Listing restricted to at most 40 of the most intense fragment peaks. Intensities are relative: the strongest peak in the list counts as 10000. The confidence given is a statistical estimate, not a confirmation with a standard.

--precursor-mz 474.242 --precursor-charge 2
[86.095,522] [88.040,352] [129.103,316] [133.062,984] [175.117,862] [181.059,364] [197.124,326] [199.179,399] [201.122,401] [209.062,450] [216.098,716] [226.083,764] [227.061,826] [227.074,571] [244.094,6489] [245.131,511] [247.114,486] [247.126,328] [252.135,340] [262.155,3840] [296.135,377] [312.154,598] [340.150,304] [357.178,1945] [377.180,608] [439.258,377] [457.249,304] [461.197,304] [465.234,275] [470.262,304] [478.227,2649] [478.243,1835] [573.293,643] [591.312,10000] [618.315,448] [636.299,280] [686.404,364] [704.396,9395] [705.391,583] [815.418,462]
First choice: DQILTDSR
P(correct): 99%
Modified residues: none | Formula: C38H66N12O16 | Monoisotopic mass: 946.4720 Da | Intensity explained: 74% | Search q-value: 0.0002 | From protein: WASH complex subunit 5 (WASHC5, Q12768) | Residues: 397-404
Peak labels:
86.095: Imm-L/I
88.040: a1
216.098: a2
226.083: b2-H2O
244.094: b2
262.155: y2
340.150: b3-NH3
357.178: b3
377.180: y3
461.197: y4-NH3
470.262: b4
478.227: y4
591.312: y5
704.396: y6

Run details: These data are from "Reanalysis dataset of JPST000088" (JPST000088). Sample organism: Homo sapiens. Protein cleavage by trypsin. MS instrument: TripleTOF 5600.